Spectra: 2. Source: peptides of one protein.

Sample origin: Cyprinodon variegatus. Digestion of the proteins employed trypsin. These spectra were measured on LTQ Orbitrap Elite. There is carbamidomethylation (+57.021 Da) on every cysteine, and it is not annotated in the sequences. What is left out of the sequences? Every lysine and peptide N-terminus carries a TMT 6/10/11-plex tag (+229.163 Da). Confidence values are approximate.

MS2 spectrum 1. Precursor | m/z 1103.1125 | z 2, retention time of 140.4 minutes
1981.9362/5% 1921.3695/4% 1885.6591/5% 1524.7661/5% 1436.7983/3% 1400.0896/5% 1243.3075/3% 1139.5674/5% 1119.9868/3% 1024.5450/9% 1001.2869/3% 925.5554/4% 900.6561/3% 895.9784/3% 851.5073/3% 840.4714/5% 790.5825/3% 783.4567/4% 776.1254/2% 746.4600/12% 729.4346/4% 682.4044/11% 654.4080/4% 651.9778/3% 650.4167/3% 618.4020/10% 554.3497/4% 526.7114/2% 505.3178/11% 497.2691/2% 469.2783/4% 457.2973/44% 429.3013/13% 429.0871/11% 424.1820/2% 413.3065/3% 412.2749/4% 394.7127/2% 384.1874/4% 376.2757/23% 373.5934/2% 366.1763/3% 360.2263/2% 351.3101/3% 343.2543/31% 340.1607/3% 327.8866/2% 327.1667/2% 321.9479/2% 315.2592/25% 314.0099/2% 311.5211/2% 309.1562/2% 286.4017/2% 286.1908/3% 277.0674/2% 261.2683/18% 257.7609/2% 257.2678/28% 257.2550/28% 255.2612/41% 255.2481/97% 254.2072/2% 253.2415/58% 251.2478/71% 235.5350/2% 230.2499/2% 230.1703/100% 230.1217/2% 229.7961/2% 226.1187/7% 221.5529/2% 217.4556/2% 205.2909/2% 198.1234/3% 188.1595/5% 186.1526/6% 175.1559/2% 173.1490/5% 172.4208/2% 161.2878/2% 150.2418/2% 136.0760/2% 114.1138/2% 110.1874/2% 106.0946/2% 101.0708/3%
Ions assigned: y1 at 376.28 | y2 at 505.32 | y3 at 618.40 | y4 at 746.46 | y6 at 1024.55 | y7 at 1139.57 | b1 at 343.25 | b2 at 457.30 | b3 at 554.35 | b4 at 682.40 | b5 at 783.46 | b6 at 840.47 | y4-NH3 at 729.43 | a1 at 315.26 | a2 at 429.30 | int. PQT-H2O at 309.16 | int. PQT at 327.17 | int. NPQ at 340.16 | int. PQTG at 384.19 | int. PQTGL at 497.27 | imm Q at 101.07 | imm Y at 136.08 | whole tag at 230.17
Peptide matches: {"LNPQTGLIDYDQLEK": 0.99}

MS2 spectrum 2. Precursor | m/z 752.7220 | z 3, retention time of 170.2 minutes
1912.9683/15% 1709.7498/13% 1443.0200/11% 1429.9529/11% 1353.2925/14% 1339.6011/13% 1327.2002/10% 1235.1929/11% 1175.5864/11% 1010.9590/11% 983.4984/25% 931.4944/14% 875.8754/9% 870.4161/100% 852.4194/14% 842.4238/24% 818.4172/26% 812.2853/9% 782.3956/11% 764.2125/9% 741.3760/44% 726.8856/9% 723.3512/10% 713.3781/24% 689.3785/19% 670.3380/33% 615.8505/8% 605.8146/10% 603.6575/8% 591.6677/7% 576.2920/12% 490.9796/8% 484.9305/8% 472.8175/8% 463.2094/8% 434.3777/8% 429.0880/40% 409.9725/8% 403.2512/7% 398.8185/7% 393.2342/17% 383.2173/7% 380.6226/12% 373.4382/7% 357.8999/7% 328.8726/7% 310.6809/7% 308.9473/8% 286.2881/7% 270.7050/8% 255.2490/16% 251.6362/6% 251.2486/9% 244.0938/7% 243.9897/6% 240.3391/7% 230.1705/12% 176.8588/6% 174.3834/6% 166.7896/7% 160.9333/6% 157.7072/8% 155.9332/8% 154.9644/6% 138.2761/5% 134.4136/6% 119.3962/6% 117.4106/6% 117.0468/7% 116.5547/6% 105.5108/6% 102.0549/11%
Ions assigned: y3 at 463.21 | y4 at 576.29 | y5 at 689.38 | y6 at 818.42 | y7 at 931.49 | b1 at 393.23 | b4 at 670.34 | b5 at 741.38 | b6 at 870.42 | b7 at 983.50 | y15-NH3^2 at 842.42 | b6-H2O at 852.42 | a5 at 713.38 | imm E at 102.05 | whole tag at 230.17
Peptide matches: {"YYGGAEIVDQIELLCQR": 0.99}

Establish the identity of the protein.
Serine hydroxymethyltransferase (A0A3Q2C8F6).

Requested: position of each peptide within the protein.
YYGGAEIVDQIELLCQR (133-149), LNPQTGLIDYDQLEK (225-239).

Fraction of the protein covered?
That is 32 of 531 residues, so 6%.